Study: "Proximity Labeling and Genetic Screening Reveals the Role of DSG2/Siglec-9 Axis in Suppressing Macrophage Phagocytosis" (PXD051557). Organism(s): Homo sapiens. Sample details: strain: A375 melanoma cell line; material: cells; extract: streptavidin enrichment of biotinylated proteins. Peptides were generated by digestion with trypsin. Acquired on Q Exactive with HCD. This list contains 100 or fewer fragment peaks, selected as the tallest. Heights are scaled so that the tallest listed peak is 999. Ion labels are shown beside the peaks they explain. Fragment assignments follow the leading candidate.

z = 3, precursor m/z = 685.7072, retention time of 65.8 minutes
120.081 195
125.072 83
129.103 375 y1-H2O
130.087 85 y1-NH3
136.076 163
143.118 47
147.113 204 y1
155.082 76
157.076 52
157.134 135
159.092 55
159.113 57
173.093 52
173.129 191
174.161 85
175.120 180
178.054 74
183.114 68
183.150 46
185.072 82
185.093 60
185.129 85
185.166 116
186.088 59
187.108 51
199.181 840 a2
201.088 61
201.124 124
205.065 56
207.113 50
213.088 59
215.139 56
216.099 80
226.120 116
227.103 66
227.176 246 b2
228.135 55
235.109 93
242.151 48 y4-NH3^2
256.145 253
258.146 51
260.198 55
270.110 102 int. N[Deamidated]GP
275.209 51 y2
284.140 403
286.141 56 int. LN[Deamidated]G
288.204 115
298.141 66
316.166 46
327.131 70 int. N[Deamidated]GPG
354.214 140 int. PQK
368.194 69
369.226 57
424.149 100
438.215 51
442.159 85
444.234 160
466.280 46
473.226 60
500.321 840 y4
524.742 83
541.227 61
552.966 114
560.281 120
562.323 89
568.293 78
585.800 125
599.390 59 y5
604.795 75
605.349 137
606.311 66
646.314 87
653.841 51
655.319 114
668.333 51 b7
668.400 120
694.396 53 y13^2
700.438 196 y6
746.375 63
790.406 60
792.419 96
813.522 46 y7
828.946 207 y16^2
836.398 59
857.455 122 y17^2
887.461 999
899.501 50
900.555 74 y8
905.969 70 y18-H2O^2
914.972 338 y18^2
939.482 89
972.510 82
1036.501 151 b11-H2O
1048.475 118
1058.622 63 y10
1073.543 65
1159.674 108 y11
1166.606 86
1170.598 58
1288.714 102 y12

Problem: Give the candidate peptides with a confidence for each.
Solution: LLN[Deamidated]GPGDVETGTSITVPQKK
Reliability: confident

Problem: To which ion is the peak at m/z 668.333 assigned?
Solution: m/z: 668.333 | Ion: b7 | Description: the first 7 residues (LLNGPGD), charge 1+